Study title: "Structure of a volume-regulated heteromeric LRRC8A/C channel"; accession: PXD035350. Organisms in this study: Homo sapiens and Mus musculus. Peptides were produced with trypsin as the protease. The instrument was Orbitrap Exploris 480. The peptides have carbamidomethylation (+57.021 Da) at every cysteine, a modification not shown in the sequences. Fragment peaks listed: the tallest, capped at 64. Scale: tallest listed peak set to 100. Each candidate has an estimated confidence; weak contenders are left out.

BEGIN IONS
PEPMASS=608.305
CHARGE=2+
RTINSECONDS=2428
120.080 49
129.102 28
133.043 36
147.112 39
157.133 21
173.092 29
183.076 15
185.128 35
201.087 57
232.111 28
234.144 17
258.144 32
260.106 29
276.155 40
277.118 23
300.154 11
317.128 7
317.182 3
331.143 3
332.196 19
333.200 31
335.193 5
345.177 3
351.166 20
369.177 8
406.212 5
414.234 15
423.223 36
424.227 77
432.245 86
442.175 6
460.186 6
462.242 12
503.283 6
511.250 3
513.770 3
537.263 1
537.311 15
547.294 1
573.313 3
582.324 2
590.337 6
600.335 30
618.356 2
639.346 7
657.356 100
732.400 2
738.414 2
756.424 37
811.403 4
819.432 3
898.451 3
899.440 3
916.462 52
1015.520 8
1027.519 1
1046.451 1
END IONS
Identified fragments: 657.356 is y7, 432.245 is y4, 201.087 is b2, 916.462 is y9, 147.112 is y1, 756.424 is y8, 133.043 is immonium C(cam), 600.335 is y6, 173.092 is a2, 260.106 is internal VC, 129.102 is y1-H2O, 232.111 is internal VC-CO, 234.144 is y2, 414.234 is y4-H2O, 183.076 is b2-H2O, 300.154 is b3, 1015.520 is y10, 317.128 is internal CVG, 639.346 is y7-H2O, 460.186 is b4, 442.175 is b4-H2O, 503.283 is y5, 335.193 is y3, 331.143 is internal AVC, 317.182 is y3-H2O, 898.451 is y9-H2O, 738.414 is y8-H2O, 582.324 is y6-H2O
Likeliest peptide: EAVCVGPAPTSK
Chance of being right: 99%
Modified residues: only the fixed ones; Elemental formula: C51H86N14O18S; Share of listed intensity explained: 59%; Precursor neutral mass: 1214.595 Da; Peptide ends: one end was not made by the enzyme; Residues the ladder does not order: E1-A2